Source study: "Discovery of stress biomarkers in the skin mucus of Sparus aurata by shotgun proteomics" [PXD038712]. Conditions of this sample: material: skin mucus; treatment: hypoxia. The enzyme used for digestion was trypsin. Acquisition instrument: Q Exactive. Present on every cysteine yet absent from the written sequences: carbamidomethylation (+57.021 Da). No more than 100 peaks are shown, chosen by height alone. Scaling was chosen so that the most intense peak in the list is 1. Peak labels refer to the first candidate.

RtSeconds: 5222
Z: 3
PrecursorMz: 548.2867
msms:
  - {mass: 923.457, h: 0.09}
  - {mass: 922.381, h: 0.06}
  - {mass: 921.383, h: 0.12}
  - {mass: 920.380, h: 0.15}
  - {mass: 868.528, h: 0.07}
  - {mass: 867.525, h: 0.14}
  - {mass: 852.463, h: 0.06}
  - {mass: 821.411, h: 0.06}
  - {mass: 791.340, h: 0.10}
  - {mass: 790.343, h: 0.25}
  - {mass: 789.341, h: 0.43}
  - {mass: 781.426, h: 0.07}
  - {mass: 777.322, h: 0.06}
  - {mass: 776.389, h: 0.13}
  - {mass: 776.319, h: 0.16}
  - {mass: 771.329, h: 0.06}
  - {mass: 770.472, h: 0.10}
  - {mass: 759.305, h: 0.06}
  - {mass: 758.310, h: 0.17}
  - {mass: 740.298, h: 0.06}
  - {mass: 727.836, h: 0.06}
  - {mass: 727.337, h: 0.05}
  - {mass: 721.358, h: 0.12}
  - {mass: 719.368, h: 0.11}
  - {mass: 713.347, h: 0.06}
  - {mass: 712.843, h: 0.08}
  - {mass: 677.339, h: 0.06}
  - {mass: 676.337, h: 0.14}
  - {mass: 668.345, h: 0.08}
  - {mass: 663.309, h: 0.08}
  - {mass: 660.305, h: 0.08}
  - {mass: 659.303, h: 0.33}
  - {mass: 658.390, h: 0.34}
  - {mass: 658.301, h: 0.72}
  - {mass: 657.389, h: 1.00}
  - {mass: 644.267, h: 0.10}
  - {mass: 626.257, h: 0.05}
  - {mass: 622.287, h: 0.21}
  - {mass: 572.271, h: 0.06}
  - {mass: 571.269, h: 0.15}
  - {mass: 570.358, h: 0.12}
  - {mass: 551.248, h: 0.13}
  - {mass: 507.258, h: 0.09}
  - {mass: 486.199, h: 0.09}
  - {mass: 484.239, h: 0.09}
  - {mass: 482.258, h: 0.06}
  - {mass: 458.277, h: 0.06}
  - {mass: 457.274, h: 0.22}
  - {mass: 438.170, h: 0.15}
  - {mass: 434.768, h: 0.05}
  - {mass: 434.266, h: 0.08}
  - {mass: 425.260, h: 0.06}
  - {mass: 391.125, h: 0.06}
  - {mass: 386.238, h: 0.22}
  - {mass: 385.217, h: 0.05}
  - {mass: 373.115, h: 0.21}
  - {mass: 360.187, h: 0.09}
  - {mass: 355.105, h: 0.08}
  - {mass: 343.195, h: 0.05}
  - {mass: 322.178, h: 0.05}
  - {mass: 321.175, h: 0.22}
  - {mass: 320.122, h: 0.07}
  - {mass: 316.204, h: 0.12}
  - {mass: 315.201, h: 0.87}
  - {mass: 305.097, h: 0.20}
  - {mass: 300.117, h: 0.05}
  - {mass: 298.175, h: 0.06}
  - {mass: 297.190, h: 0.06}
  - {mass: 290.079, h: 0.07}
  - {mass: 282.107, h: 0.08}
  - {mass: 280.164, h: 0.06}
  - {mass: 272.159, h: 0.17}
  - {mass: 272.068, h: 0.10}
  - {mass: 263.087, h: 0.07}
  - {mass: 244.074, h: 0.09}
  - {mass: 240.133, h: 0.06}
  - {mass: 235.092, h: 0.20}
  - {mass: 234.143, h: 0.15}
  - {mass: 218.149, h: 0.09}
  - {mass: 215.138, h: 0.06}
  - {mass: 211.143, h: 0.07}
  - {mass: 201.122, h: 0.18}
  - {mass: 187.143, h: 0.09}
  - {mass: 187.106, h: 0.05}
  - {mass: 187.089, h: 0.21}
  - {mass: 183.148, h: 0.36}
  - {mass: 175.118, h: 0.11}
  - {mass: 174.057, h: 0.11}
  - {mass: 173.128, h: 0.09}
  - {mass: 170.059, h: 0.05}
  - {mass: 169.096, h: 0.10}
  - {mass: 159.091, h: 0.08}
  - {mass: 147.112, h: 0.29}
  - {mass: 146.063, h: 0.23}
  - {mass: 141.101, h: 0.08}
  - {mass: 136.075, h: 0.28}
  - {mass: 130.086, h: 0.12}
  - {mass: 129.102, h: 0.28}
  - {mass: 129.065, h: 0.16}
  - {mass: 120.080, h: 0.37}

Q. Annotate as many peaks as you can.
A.
mz,ion
129.102,y(1)-H2O
130.086,y(1)-NH3
147.112,y(1)
201.122,y(2)-NH3
218.149,y(2)
240.133,internal-AAP
272.068,b(2)-H2O
272.159,internal-TLG
290.079,b(2)
297.190,y(3)-H2O
298.175,y(3)-NH3
315.201,y(3)
316.204,y(3) isotope
343.195,internal-SLAA
373.115,b(3)-H2O
386.238,y(4)
391.125,b(3)
425.260,y(9)-H2O++
434.266,y(9)++
434.768,y(9)++ isotope
457.274,y(5)
458.277,y(5) isotope
486.199,b(4)-H2O
570.358,y(6)
644.267,b(6)-H2O
657.389,y(7)
658.390,y(7) isotope
758.310,b(7)-H2O
770.472,y(8)
776.319,b(7)
777.322,b(7) isotope
867.525,y(9)
868.528,y(9) isotope

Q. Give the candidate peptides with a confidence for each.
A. ECTLGTNPISLAAPAK (confidence 99%)

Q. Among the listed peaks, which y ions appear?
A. y1, y2, y3, y4, y5, y6, y7, y8 and y9.